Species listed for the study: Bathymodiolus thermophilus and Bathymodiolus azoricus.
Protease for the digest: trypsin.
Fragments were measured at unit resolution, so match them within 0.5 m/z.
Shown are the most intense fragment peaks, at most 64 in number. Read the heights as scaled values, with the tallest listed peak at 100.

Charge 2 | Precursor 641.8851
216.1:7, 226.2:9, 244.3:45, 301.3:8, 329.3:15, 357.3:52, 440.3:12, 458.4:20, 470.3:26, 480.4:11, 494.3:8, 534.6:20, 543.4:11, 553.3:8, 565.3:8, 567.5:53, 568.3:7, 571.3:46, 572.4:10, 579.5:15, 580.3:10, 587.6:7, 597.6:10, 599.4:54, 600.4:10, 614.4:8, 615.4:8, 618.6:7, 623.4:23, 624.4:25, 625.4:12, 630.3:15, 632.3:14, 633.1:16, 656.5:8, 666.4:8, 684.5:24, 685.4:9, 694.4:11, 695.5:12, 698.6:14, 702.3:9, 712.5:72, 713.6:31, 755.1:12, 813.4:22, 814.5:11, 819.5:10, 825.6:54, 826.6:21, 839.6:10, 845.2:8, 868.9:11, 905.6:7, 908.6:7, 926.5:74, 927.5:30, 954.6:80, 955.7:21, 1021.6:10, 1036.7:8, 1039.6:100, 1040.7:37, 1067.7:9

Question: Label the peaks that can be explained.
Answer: 244.3 y2 +PK, 357.3 y3 +L, 470.3 y4 +L, 599.4 y5 +E, 712.5 y6 +I, 825.6 y7 +I, 954.6 y8 +E, 1067.7 y9 +I, 534.6 y9++, 216.1 b3 +SGA, 329.3 b4 +I, 458.4 b5 +E, 571.3 b6 +I, 684.5 b7 +I, 813.4 b8 +E, 926.5 b9 +L, 1039.6 b10 +L, 226.2 y2-H2O, 695.5 y6-NH3, 553.3 b6-H2O, 666.4 b7-H2O, 908.6 b9-H2O, 1021.6 b10-H2O, 656.5 a7, 633.1 precursor-H2O++, 572.4 b6 iso1, 600.4 y5 iso1, 685.4 b7 iso1, 713.6 y6 iso1, 814.5 b8 iso1, 826.6 y7 iso1, 927.5 b9 iso1, 955.7 y8 iso1, 1040.7 b10 iso1

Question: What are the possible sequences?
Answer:
- SGAIEIIELLPK | confident